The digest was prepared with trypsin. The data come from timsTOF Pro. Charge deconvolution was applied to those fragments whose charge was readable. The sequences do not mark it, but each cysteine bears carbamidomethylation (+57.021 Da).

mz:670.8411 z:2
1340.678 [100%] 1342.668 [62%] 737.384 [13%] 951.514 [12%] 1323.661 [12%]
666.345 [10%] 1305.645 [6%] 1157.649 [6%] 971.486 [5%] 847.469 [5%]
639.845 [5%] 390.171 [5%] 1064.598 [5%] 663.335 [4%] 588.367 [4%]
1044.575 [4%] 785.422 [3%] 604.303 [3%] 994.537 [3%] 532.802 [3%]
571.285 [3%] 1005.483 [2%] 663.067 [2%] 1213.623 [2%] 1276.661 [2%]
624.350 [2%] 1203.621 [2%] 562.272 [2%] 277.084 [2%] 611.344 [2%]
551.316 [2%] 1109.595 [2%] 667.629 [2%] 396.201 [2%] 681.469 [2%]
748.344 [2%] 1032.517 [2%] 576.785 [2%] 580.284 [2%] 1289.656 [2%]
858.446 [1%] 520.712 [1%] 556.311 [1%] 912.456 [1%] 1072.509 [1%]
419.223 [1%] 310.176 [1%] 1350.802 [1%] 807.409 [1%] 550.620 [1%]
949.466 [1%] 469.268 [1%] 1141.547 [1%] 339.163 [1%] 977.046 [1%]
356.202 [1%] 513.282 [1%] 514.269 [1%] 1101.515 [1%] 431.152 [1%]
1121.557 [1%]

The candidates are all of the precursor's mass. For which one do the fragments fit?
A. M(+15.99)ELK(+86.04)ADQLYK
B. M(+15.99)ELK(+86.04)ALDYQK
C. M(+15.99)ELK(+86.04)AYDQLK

Chosen: A (M(+15.99)ELK(+86.04)ADQLYK).

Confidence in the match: probable
Marked peaks:
ion	m/z
y(2)	310.176
y(4)	551.316
y(5)	666.345
y(6)	737.384
y(7)	951.514
y(8)	1064.598
y(8)++	532.802
b(2)	277.084
b(3)	390.171
b(4)	604.303
precursor	1340.678